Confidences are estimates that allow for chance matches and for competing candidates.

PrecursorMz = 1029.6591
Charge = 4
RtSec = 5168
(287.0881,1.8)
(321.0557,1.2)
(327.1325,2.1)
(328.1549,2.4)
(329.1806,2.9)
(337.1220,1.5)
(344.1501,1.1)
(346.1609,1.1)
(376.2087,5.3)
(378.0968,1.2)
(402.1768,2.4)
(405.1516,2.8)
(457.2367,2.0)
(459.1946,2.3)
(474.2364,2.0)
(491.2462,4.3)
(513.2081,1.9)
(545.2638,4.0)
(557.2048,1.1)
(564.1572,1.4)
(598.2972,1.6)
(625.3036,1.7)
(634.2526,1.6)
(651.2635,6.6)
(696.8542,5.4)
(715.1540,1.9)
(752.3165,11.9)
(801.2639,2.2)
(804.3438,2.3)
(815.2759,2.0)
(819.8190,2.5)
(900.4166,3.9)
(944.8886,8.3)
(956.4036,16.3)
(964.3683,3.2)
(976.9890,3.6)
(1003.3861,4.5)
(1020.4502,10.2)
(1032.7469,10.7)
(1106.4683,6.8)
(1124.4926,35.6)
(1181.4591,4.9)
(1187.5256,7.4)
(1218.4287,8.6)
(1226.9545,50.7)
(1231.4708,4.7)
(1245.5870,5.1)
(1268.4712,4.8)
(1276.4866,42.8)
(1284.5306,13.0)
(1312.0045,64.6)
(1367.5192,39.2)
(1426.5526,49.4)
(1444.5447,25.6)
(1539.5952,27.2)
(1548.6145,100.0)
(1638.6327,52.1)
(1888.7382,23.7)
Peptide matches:
1. LQSGAWGC[Carbamidomethyl]C[Carbamidomethyl]PFTQAVC[Carbamidomethyl]C[Carbamidomethyl]EDHIH[Carbamidomethyl]C[Carbamidomethyl]C[Carbamidomethyl]PAGFTC[Carbamidomethyl]DTQK - low, 40%
Observed mass: 4114.607 Da
Interpreted peaks:
329.18	b3
402.18	int. SGAW
457.24	b5
459.19	int. QAVC[Carbamidomethyl]
491.25	y4
545.26	int. PFTQA
625.30	b6-H2O
752.32	y6
819.82	y13++
944.89	y15++
956.40	y8
1032.75	y25+++
1124.49	y10
1218.43	y19-NH3++
1226.95	y19++
1276.49	y20++
1284.53	y11
1312.00	y21++
1367.52	y22-NH3++
1426.55	y23++
1444.54	y12
1548.61	y25++
1638.63	y13

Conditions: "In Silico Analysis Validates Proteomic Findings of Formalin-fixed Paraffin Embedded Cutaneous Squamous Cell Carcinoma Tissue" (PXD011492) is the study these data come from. Sample origin: Homo sapiens. Conditions of this sample: material: skin tissue, formalin-fixed paraffin-embedded, laser-capture microdissected; clinical group: cutaneous squamous cell carcinoma tumor. The peptides come from proteins digested with trypsin. The experiment used LTQ Orbitrap as its mass spectrometer.